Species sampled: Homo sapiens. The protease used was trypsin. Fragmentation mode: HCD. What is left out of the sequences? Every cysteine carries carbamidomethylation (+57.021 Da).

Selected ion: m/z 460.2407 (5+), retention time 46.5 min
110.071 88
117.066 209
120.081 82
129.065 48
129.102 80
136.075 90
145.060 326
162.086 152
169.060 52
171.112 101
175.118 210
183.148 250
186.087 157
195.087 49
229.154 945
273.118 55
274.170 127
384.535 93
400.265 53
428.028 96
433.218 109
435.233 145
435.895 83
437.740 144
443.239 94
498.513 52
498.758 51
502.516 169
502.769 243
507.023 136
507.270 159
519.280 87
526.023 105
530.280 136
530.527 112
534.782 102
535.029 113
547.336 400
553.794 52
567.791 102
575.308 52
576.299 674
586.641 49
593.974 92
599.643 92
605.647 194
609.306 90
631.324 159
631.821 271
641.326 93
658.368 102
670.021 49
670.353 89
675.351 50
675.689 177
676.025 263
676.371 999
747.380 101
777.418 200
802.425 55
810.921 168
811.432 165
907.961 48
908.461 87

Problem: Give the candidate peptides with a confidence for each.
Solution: SGQPLGHSFRLENPTEFRPK, 99%

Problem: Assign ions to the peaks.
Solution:
400.265: y(3)
547.336: y(4)
274.170: y(4)^2
676.371: y(5)
777.418: y(6)
437.740: y(7)^2
810.921: y(13)^2
586.641: y(14)^3
907.961: y(15)^2
605.647: y(15)^3
675.689: y(17)^3
145.060: b(2)
273.118: b(3)
129.102: y(1)-H2O
658.368: y(5)-H2O
802.425: y(13)-NH3^2
117.066: a(2)
433.218: internal-EFR
110.071: imm H
120.081: imm F
676.025: y(17)^3 M+1
908.461: y(15)^2 M+1

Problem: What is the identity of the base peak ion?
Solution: The ion y(5) accounts for m/z 676.371: the last 5 residues (EFRPK), charge 1+.